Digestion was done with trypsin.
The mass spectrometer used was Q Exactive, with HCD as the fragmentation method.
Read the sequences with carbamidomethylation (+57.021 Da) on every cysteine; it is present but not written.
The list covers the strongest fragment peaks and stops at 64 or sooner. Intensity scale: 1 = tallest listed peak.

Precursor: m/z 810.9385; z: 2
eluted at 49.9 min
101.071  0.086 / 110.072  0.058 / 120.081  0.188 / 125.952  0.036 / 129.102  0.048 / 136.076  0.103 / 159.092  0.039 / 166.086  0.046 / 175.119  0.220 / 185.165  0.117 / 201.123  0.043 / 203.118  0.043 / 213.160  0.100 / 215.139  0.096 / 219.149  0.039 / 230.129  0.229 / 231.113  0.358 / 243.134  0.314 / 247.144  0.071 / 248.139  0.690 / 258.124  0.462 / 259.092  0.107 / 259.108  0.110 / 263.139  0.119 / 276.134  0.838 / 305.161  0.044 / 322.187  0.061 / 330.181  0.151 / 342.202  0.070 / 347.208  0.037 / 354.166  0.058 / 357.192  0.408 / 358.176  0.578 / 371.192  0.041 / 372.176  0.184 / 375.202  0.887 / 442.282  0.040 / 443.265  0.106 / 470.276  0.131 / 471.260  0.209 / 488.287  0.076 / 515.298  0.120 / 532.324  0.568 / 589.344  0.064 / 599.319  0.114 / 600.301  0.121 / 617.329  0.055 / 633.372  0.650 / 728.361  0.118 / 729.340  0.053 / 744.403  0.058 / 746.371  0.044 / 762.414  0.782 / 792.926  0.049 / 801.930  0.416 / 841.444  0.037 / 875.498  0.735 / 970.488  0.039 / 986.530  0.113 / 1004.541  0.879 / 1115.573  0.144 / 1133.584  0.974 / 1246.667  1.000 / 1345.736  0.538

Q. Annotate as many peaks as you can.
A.
ion	m/z
y1 +R	175.119
y2 +F	322.187
y4 +PL	532.324
y5 +T	633.372
y6 +E	762.414
y7 +I	875.498
y8 +E	1004.541
y9 +E	1133.584
y10 +L	1246.667
y11 +V	1345.736
b2 +QF	276.134
b3 +V	375.202
b4 +L	488.287
b5 +E	617.329
b6 +E	746.371
y2-NH3	305.161
y4-NH3	515.298
y6-H2O	744.403
y8-H2O	986.530
y9-H2O	1115.573
b2-H2O	258.124
b2-NH3	259.108
b3-H2O	357.192
b3-NH3	358.176
b4-H2O	470.276
b4-NH3	471.260
b5-H2O	599.319
b5-NH3	600.301
b6-H2O	728.361
b6-NH3	729.340
b7-H2O	841.444
b8-H2O	970.488
a1	101.071
a2	248.139
a3	347.208
p-H2O 2+	801.930
int. VL-CO	185.165
int. VL	213.160
int. LE-CO	215.139
int. FV-CO	219.149
int. LE	243.134
int. FV	247.144
int. EE	259.092
int. VLE	342.202
int. LEE-H2O	354.166
int. LEE	372.176
F immonium	120.081

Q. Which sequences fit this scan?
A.
1) QFVLEEIETPLFR: 99%

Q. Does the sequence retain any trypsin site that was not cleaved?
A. There are none.